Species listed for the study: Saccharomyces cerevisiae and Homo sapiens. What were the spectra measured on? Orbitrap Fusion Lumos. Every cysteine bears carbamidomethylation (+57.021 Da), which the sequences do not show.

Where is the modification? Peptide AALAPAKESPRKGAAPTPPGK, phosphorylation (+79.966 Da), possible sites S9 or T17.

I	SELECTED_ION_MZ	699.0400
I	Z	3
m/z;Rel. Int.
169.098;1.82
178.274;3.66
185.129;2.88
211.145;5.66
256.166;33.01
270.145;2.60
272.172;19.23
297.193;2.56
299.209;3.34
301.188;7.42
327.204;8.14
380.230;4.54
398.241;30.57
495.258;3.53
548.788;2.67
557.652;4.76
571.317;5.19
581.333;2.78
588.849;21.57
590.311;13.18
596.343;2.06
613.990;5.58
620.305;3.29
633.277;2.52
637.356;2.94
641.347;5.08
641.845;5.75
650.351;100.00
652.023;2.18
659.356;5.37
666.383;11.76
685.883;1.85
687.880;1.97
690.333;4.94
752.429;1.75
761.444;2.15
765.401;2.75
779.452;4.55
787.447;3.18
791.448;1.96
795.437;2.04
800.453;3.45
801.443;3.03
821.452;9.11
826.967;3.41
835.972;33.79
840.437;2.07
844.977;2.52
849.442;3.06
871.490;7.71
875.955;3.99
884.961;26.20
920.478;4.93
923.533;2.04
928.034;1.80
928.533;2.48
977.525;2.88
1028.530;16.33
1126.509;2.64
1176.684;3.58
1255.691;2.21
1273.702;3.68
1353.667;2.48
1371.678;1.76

The residue carrying it is S9: AALAPAKES[Phospho]PRKGAAPTPPGK. Ion evidence (y12^2 at 588.849, y6 at 596.343 and y12 at 1176.684) fits S9, not T17.

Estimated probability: 0.99
Ions assigned: 169.098 (internal AP) | 185.129 (internal AL) | 256.166 (b3) | 270.145 (internal APT) | 297.193 (internal PAK) | 299.209 (a4) | 301.188 (y3) | 327.204 (b4) | 380.230 (y4-18) | 398.241 (y4) | 588.849 (y12^2) | 596.343 (y6) | 613.990 (y18^3) | 650.351 (y7-17) | 666.383 (precursor-98^3) | 687.880 (y14-98^2) | 752.429 (b8) | 787.447 (y16-98^2) | 795.437 (y9) | 800.453 (b17-98^2) | 821.452 (b9-98) | 835.972 (y17-98^2) | 840.437 (b17-18^2) | 849.442 (b17^2) | 871.490 (y18-98^2) | 875.955 (y17-18^2) | 884.961 (y17^2) | 920.478 (y18^2) | 923.533 (y10) | 928.034 (y19-98^2) | 928.533 (y19-98^2+i) | 1176.684 (y12)